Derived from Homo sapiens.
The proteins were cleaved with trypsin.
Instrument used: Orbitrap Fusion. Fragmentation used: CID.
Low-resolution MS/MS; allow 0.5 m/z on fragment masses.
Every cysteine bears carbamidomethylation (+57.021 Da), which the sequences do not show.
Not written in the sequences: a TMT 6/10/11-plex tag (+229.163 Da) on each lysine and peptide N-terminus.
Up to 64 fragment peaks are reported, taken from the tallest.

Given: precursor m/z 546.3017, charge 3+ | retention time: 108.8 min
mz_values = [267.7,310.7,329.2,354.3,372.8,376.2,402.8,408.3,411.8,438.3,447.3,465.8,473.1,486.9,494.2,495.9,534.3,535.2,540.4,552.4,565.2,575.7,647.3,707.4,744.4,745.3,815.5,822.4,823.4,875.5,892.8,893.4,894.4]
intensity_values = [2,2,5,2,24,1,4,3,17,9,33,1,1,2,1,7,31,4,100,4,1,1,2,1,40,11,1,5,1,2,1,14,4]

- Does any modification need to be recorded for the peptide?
  No modification to report.

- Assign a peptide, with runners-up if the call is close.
  VPPPSDAPLPFDR, 99%

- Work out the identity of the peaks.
  y4 534.3
y6 744.4
y6++ 372.8
b1 329.2
b6 822.4
b6++ 411.8
b7 893.4
b7++ 447.3
b8++ 495.9
b9++ 552.4
b6-H2O++ 402.8
b7-H2O++ 438.3
prec-H2O+++ 540.4
y4 isotope 535.2
y6 isotope 745.3
b6 isotope 823.4
b7 isotope 894.4

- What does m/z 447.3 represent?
  For m/z 447.3, the assignment is b7++: the first 7 residues (VPPPSDA), charge 2+.

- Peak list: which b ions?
  b1, b6, b7, b8 and b9.

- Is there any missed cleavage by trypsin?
  There are none.